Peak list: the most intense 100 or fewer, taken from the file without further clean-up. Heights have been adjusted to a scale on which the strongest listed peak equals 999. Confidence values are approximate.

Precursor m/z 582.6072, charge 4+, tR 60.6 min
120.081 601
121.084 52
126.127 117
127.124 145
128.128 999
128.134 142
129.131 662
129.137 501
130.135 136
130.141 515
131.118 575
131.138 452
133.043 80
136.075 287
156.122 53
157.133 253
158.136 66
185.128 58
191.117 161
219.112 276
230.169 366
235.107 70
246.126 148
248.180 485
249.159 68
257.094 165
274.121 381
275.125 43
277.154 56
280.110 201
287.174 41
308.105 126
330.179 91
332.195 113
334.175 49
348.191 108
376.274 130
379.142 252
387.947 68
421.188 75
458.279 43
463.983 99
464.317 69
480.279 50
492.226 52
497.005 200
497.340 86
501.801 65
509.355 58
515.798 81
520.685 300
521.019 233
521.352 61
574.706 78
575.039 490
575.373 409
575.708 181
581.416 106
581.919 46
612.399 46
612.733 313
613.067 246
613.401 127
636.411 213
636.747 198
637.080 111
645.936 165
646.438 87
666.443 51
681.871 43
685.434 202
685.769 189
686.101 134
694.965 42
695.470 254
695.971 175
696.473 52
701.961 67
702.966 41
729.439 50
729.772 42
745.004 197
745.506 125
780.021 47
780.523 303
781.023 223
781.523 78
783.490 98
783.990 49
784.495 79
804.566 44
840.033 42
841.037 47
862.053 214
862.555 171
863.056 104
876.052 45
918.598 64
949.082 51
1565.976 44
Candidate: LC[+57.0215]FALYAVVEK[+229.1629]AK[+229.1629]K[+229.1629] (99%)
Modified residues: carbamidomethylation on C2, a TMT 6/10/11-plex tag on K11, a TMT 6/10/11-plex tag on K13 and a TMT 6/10/11-plex tag on K14 | Formula: C101[13C]12H186N21[15N]3O25S | Calculated monoisotopic mass: 2326.4055 Da | Mass error: -2.5 ppm | Backbone bonds with an ion: 11 of 13 | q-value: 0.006 | Neutral mass: 2326.400 Da | Order not fixed by the main ion series: L1-C2, A12-K13
Ion assignments: 128.128 -> tag reporter, 129.131 -> tag reporter, 120.081 -> Imm-F, 130.141 -> tag reporter, 129.137 -> tag reporter, 575.039 -> y(9)+++, 131.138 -> tag reporter, 575.373 -> y(9)+++ isotope, 274.121 -> b(2), 230.169 -> whole tag, 612.733 -> y(10)+++, 780.523 -> y(8)++, 520.685 -> y(8)+++, 136.075 -> Imm-Y, 219.112 -> internal-FA, 695.470 -> y(6)++, 157.133 -> internal-AL-CO, 379.142 -> internal-C[+57.0215]FA, 613.067 -> y(10)+++ isotope, 521.019 -> y(8)+++ isotope, 781.023 -> y(8)++ isotope, 862.053 -> y(9)++, 636.411 -> y(11)+++, 685.434 -> y(12)+++, 280.110 -> internal-C[+57.0215]F-CO, 497.005 -> y(7)+++, 636.747 -> y(11)+++ isotope, 745.004 -> y(7)++, 685.769 -> y(12)+++ isotope, 575.708 -> y(9)+++ 2nd isotope, 695.971 -> y(6)++ isotope, 862.555 -> y(9)++ isotope, 645.936 -> y(5)++, 191.117 -> internal-FA-CO, 246.126 -> a(2), 127.124 -> tag reporter, 128.134 -> tag reporter, 130.135 -> tag reporter, 686.101 -> y(12)+++ 2nd isotope, 376.274 -> y(1), 613.401 -> y(10)+++ 2nd isotope, 308.105 -> internal-C[+57.0215]F, 745.506 -> y(7)++ isotope, 126.127 -> tag reporter, 332.195 -> internal-FAL, 637.080 -> y(11)+++ 2nd isotope, 348.191 -> internal-ALY, 863.056 -> y(9)++ 2nd isotope, 463.983 -> y(6)+++, 646.438 -> y(5)++ isotope, 497.340 -> y(7)+++ isotope, 133.043 -> Imm-C(cam), 781.523 -> y(8)++ 2nd isotope, 421.188 -> b(3), 235.107 -> internal-YA, 464.317 -> y(6)+++ isotope, 249.159 -> internal-LY-CO, 387.947 -> y(4)+++, 158.136 -> internal-AL-CO isotope, 918.598 -> y(10)++, 521.352 -> y(8)+++ 2nd isotope, 185.128 -> internal-AL, 277.154 -> internal-LY, 696.473 -> y(6)++ 2nd isotope, 492.226 -> b(4), 121.084 -> Imm-F isotope, 334.175 -> internal-YAV, 804.566 -> y(3), 275.125 -> b(2) isotope

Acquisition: Organism: Mus musculus. Digested with trypsin. The instrument was Q Exactive Plus, and the fragmentation method was HCD.